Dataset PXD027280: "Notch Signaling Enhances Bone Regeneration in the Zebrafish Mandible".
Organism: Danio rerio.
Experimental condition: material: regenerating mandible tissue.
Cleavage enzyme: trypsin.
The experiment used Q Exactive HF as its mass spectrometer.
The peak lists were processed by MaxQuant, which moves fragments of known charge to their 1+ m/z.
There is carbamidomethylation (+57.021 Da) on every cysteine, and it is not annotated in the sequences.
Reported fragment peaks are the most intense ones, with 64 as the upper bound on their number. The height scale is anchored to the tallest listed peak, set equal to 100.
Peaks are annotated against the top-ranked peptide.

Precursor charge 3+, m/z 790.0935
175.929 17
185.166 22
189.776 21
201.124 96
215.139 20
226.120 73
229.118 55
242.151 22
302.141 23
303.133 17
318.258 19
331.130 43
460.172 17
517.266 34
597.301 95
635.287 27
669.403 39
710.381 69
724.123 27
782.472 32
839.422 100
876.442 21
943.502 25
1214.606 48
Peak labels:
597.301  y5
710.381  y6 +I
839.422  y7 +E
1214.606  y10 +FDL
201.124  b2 +VT
669.403  b6
782.472  b7 +L
226.120  PQ internal
229.118  DL internal
242.151  LQ internal
635.287  PQFFD internal
Candidate sequences:
- VTNLLQLPQFFDLEIYTTGR [0.90]
Modified residues: none; Molecular formula: C110H170N26O32; Bonds covered: 7 of 19; Organism: Danio rerio; Measured neutral mass: 2367.259 Da